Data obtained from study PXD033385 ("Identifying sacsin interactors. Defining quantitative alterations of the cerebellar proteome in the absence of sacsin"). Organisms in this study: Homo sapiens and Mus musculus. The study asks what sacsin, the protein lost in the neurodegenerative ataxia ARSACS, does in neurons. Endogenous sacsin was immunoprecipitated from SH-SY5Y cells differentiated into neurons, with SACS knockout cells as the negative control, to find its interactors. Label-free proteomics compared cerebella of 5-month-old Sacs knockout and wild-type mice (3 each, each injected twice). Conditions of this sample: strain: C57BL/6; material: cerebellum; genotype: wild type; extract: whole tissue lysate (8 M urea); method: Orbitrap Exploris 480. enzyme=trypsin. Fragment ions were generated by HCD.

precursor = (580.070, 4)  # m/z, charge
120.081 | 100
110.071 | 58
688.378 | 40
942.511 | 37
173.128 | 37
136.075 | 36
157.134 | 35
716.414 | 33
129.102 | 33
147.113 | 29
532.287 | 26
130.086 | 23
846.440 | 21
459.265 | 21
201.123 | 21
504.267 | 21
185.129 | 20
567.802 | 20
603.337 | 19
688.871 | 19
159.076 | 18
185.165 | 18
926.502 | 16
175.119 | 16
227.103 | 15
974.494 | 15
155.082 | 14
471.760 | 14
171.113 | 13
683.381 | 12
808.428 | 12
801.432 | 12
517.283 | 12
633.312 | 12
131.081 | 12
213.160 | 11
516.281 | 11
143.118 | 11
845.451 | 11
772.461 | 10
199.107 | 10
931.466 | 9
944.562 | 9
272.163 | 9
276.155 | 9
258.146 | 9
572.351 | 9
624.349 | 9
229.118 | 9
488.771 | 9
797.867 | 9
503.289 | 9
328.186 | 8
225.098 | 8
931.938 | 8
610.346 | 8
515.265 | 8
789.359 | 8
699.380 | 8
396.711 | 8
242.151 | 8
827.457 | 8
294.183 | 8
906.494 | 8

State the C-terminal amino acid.
K (lysine).

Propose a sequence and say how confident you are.
TGLAFHSVIHAIQPELVDLEK
Estimated confidence: confident

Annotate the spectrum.
120.08 imm F; 110.07 imm H; 688.38 b13^2; 942.51 y8; 157.13 int(LA-CO); 716.41 y6; 129.10 y1-H2O; 147.11 y1; 532.29 b10^2; 130.09 y1-NH3; 201.12 int(DL-CO); 504.27 y4; 185.13 int(LA); 567.80 b11^2; 603.34 y5; 159.08 b2; 185.17 int(VI-CO); 926.50 b9; 227.10 int(PE); 471.76 y8^2; 171.11 int(GL); 801.43 b15^2; 131.08 a2; 213.16 int(VI); 143.12 int(GL-CO); 845.45 y7; 199.11 int(PE-CO); 272.16 b3; 276.16 y2; 258.15 y2-H2O; 624.35 b12^2; 229.12 int(DL); 328.19 int(LVD); 225.10 int(HS); 242.15 int(IQ); 827.46 y7-H2O

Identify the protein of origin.
Nesprin-1 (Syne1, Q6ZWR6, Mus musculus), residues 209 to 229.

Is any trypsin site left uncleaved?
The peptide contains none.

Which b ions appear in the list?
b2, b3, b9, b10, b11, b12, b13 and b15.